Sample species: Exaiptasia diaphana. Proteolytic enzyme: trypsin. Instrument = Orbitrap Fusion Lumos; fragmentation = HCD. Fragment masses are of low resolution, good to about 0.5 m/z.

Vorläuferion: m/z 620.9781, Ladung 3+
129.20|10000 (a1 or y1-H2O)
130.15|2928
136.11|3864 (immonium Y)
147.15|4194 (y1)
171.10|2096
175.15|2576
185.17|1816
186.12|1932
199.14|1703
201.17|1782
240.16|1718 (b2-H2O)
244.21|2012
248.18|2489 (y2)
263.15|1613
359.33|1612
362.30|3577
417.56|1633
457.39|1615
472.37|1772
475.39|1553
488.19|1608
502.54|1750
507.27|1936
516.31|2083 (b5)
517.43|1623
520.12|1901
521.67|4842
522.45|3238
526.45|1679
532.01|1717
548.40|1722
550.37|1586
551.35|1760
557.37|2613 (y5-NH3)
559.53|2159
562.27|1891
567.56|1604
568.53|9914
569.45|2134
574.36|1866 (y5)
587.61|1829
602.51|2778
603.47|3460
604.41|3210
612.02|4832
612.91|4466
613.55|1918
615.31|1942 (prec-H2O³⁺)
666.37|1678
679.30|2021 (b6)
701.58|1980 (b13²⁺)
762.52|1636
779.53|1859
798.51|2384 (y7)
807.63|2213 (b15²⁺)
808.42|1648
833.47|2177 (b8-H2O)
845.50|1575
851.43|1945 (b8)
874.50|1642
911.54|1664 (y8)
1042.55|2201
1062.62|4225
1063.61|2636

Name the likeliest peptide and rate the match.
* RTSGNYATVISHNPDTK, confident, 99%